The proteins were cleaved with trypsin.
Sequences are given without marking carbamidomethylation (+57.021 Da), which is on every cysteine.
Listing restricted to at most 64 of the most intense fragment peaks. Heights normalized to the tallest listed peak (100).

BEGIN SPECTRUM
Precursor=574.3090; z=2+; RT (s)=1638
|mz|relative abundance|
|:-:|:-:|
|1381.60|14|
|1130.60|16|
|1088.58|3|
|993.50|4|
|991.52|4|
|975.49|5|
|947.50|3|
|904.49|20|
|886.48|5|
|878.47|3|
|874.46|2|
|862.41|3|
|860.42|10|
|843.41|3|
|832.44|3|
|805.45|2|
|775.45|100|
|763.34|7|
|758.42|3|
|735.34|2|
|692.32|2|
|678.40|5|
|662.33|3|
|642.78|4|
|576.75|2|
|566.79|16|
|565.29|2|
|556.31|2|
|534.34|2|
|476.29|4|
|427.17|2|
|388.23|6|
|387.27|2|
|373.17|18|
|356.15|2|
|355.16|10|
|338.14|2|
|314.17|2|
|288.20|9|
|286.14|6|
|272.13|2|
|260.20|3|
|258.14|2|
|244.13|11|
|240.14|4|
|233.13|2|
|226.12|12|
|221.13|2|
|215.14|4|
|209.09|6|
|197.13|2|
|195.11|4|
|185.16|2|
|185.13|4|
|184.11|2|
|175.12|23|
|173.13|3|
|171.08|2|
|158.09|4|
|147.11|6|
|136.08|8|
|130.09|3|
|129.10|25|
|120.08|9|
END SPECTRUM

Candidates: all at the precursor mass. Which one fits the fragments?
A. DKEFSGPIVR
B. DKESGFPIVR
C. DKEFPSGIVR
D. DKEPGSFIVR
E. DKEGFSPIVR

Option D. Looking at matched b and y ions, we get 7 for A, 7 for B, 7 for C, 9 for D and 7 for E.

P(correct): 95%
Peak identities:
m/z 120.08: immonium F
m/z 158.09: y1-NH3
m/z 175.12: y1
m/z 226.12: b2-H2O
m/z 240.14: internal-KE-H2O
m/z 244.13: b2
m/z 258.14: internal-KE
m/z 355.16: b3-H2O
m/z 373.17: b3
m/z 387.27: y3
m/z 388.23: y7 2+
m/z 534.34: y4
m/z 678.40: y6
m/z 758.42: y7-NH3
m/z 775.45: y7
m/z 886.48: y8-H2O
m/z 904.49: y8
Further peaks fit a co-eluting peptide: RDSFQEVLR (2+, m/z 575.30): b2 272.13, y2 288.20, b6 763.34, b7 862.41, y7 878.47, b8 975.49, y8 993.50